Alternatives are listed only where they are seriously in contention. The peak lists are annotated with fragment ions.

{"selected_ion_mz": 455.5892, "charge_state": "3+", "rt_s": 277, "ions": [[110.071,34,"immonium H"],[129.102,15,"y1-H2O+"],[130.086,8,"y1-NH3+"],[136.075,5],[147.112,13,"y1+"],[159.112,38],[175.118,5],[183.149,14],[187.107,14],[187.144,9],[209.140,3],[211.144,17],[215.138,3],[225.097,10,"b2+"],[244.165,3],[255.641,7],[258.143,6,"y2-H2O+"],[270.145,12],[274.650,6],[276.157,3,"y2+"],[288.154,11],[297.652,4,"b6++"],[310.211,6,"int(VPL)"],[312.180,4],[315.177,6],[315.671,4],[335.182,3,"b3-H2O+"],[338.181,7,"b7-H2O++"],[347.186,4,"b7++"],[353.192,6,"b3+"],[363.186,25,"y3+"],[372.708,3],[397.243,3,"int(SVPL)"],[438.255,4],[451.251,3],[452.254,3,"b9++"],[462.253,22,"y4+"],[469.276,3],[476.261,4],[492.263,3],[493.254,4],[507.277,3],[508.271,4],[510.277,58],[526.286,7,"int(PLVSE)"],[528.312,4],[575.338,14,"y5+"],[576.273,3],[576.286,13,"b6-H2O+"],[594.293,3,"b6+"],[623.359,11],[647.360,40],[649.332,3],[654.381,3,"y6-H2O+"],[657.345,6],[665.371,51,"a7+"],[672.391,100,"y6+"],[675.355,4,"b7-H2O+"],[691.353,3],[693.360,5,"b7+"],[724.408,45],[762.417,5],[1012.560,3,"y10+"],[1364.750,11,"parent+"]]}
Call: HSKPGSVPLVSEK, high
Chemical formula: C60H101N17O19; Intensity explained: 51%; Backbone bonds with an ion: 9 of 12; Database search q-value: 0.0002; Neutral mass: 1363.746 Da

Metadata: Proteins were subjected to digestion with trypsin. The measurements were made on Orbitrap Fusion Lumos.